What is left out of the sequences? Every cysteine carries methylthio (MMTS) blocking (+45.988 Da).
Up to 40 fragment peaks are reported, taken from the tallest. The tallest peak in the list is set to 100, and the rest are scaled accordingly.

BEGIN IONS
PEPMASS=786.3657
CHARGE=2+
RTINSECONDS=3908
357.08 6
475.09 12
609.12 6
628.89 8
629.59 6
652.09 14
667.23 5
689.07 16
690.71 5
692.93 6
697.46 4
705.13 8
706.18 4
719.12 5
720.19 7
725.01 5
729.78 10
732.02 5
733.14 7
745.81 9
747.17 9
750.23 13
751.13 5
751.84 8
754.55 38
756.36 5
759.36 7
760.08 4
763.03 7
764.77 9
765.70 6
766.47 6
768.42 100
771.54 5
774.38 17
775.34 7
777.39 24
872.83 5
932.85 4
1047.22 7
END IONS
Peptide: LPSAGVGDM(ox)FVCSVK, probability 0.60
Measured neutral mass: 1570.717 Da
Peak annotations:
729.78,y_14(2+)
697.46,b_8
628.89,y_12-18(2+)
777.39,precursor-18(2+)

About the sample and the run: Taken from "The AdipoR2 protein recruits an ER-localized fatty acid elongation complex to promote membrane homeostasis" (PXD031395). Organisms in this study: Caenorhabditis elegans and Homo sapiens. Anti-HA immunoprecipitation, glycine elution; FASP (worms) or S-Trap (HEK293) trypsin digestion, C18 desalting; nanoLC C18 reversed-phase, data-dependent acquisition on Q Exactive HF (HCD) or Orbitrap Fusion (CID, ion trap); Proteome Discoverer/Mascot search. Conditions of this sample: material: whole worms; extract: anti-HA immunoprecipitate; method: Orbitrap Fusion, CID ion trap. The digest was prepared with trypsin. Ion dissociation was performed by CID. The fragment scans are low resolution (about ±0.5 m/z).